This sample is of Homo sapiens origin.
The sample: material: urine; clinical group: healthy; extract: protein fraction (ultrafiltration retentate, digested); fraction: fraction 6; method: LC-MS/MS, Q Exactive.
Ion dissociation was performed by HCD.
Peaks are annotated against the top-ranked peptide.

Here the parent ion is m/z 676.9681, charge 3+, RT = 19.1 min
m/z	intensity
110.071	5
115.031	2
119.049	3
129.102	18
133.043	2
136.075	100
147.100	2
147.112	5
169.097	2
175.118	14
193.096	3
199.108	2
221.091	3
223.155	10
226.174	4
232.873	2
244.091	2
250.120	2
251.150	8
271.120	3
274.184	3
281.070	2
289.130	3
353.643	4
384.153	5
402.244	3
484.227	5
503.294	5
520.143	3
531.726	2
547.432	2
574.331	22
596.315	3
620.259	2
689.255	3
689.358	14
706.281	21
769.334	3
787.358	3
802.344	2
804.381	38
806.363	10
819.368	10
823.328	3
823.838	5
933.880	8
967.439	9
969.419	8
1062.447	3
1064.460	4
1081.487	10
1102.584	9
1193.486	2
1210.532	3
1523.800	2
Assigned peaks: 175.118 is y1 +R, 274.184 is y2 +V, 402.244 is y3 +Q, 503.294 is y4 +T, 574.331 is y5 +A, 689.358 is y6 +D, 804.381 is y7 +N[Deamidated], 967.439 is y8 +Y, 484.227 is y8^2, 1081.487 is y9 +N, 1210.532 is y10 +E, 289.130 is b2 +C[Carbamidomethyl]K, 706.281 is b7, 353.643 is b7^2, 819.368 is b8 +I, 1062.447 is b10 +EN, 531.726 is b10^2, 787.358 is y7-NH3, 1064.460 is y9-NH3, 1193.486 is y10-NH3, 271.120 is b2-H2O, 689.255 is b7-NH3, 802.344 is b8-NH3, 133.043 is a1, 244.091 is internal EN, 136.075 is Y immonium
Rank 1: C[Carbamidomethyl]KTGSGDIENYN[Deamidated]DATQVR, almost certain, 98%
Molecular formula: C81H129N25O34S; Monoisotopic mass: 2027.8854 Da; Error: -1.5 ppm; Share of listed intensity explained: 68%